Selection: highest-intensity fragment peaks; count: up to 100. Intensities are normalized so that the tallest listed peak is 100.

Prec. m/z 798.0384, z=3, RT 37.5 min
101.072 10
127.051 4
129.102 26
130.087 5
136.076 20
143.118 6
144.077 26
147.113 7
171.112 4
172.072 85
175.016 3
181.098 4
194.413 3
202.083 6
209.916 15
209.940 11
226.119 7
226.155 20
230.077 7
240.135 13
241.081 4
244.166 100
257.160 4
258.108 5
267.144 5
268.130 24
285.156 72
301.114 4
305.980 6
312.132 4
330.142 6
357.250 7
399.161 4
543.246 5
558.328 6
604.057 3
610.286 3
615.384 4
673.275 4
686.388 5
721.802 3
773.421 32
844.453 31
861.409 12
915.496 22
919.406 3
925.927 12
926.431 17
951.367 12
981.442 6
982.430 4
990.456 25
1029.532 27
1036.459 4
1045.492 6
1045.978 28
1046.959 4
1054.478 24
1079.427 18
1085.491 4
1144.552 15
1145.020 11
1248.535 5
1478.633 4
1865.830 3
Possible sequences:
1. NGLQEEEREYN(+0.98)NAASQNSLPK | good
2. NGLQEEEREYNN(+0.98)AASQNSLPK | speculative
Molecular formula: C98H154N30O40
Monoisotopic mass: 2391.0939 Da
Mass error: -0.2 ppm
Explained intensity: 83%
Backbone bonds with an ion: 16 of 20
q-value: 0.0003
Organism: Clostridioides difficile
Neutral mass: 2391.093 Da
Explained peaks (top candidate): 101.072 imm Q, 129.102 y1-H2O, 130.087 y1-NH3, 136.076 imm Y, 143.118 internal-GL-CO, 144.077 a2, 147.113 y1, 171.112 internal-GL, 172.072 b2, 202.083 internal-NS, 226.155 y2-H2O, 230.077 internal-N(+0.98)N, 244.166 y2, 257.160 a3, 258.108 internal-QE, 267.144 b3-H2O, 268.130 b3-NH3, 285.156 b3, 301.114 internal-N(+0.98)NA, 312.132 internal-SQN-H2O, 330.142 internal-SQN, 357.250 y3, 543.246 b9^2+, 558.328 y5, 673.275 b11-H2O^2+, 686.388 y6, 773.421 y7, 844.453 y8, 861.409 y15^2+, 915.496 y9, 925.927 y16^2+, 926.431 y16^2+ 13C, 981.442 y17-H2O^2+, 990.456 y17^2+, 1029.532 y10, 1045.492 y18-H2O^2+, 1045.978 y18-NH3^2+, 1054.478 y18^2+, 1085.491 b9, 1144.552 y11, 1248.535 b10

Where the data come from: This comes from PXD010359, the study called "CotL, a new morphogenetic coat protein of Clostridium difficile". The sample was obtained from Clostridioides difficile 630. The sample: strain: 630; material: spores; extract: total spore proteins, urea 8 M. The digesting enzyme was trypsin. Instrument: Q Exactive HF; fragmentation: HCD.